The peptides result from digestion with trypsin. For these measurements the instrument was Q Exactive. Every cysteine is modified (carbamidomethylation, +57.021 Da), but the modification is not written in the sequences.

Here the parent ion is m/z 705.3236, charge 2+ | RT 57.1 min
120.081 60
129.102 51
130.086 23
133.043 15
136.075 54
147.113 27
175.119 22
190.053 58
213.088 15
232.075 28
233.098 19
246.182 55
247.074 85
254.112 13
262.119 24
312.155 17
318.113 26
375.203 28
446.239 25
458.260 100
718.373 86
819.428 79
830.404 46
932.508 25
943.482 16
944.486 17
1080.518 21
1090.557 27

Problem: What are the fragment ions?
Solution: y(1) +K 147.11, y(2) +V 246.18, y(4) +PD 458.26, y(6) +PY 718.37, y(7) +T 819.43, y(8) +I 932.51, b(2) +MD 247.07, b(3) +A 318.11, y(1)-H2O 129.10, y(1)-NH3 130.09, internal-PD 213.09, internal-AC 232.08, internal-PDV 312.16, imm. C(cam) 133.04, imm. Y 136.08

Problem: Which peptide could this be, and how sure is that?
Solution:
1. MDACITPYPDVK (firm)

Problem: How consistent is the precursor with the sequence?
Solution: Computed m/z 705.3256, giving -2.9 ppm error.

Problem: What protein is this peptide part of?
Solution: Methyltransferase (LOC101261439, A0A3Q7HS61), residues 386 to 397.

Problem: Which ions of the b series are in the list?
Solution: b2 and b3.